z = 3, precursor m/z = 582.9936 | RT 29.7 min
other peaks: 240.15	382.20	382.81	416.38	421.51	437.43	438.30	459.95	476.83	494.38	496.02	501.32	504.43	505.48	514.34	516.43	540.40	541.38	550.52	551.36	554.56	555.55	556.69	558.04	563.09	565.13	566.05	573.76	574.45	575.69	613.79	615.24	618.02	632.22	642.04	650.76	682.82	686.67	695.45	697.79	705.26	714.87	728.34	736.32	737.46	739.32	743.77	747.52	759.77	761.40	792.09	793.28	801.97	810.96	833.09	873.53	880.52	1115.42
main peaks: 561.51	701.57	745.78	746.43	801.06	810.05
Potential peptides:
1. KKPNYELLEKEVEK, almost certain, 99%
Mods: none; Chemical formula: C79H131N19O25; Monoisotopic mass: 1745.9564 Da; Error: +1.5 ppm; Bond coverage: 8 of 13; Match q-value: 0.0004; Protein match: Cyclin-L1 (CCNL1, Q9UK58); Position in protein: 292-305; Taxon: Homo sapiens; Observed mass: 1745.959 Da; Stretches of unproven order: N4-L7, E9-K10, E11-V12
Peak identities: b2-NH3 at 240.15 | b7++ at 437.43 | y4 at 504.43 | y13+++ at 540.40 | y11++ at 697.79 | b12++ at 736.32 | y12++ at 745.78 | y6 at 761.40 | b13++ at 801.06 | y13++ at 810.05 | b7 at 873.53

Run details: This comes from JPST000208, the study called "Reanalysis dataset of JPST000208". The biological source of the sample is Homo sapiens. The sample: material: cultured cells; health: colorectal cancer; mixed cell lines: SW480 (non-metastatic) and SW620 (metastatic). The peptides result from digestion with trypsin. The measurements were made on LTQ Orbitrap Velos. Fragments were measured at unit resolution, so match them within 0.5 m/z.